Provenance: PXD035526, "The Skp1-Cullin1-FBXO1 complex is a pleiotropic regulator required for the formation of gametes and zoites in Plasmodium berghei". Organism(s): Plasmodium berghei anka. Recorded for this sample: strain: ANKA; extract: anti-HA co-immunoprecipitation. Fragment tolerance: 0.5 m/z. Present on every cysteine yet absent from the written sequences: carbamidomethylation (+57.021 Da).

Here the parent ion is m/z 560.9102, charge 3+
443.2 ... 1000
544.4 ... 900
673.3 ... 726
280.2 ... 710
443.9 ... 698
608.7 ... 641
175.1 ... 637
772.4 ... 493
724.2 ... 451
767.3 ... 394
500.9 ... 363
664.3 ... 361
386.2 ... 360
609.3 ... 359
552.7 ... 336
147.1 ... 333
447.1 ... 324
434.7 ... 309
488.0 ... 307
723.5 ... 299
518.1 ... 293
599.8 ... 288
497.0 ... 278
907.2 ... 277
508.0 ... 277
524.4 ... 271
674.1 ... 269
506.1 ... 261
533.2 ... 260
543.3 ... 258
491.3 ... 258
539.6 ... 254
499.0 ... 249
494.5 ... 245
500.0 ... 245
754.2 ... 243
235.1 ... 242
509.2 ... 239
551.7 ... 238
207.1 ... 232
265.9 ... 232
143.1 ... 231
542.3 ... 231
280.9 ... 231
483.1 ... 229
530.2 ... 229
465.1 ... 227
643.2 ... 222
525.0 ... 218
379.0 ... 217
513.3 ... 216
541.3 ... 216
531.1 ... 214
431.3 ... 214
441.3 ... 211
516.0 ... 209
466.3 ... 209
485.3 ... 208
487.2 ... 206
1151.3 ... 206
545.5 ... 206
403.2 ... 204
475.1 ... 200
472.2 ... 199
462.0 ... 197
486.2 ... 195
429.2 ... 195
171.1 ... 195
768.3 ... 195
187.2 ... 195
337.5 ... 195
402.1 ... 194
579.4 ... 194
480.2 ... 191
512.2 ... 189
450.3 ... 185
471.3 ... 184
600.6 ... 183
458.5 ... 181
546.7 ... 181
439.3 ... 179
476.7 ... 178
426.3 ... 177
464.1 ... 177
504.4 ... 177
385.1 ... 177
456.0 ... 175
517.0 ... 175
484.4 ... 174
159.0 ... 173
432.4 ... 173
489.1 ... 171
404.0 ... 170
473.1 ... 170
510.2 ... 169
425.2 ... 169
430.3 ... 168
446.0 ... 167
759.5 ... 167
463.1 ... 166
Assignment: M(+15.99)STEESDNPDLRDR
Confidence: almost certain
Mass error: +1.8 ppm; Cleavages seen: 11 of 13; Measured neutral mass: 1679.709 Da
Identified fragments: 175.1 y(1)+, 207.1 a(2)+, 235.1 b(2)+, 280.2 y(4)++, 386.2 y(6)++, 443.2 y(7)++, 447.1 b(4)-H2O+ or b(8)-H2O++, 456.0 b(8)++, 465.1 b(4)+, 500.9 y(8)++, 504.4 b(9)++, 541.3 y(4)-H2O+, 544.4 y(9)++, 552.7 b(10)-H2O++, 608.7 y(10)++, 673.3 y(11)++, 724.2 y(12)++, 767.3 y(13)++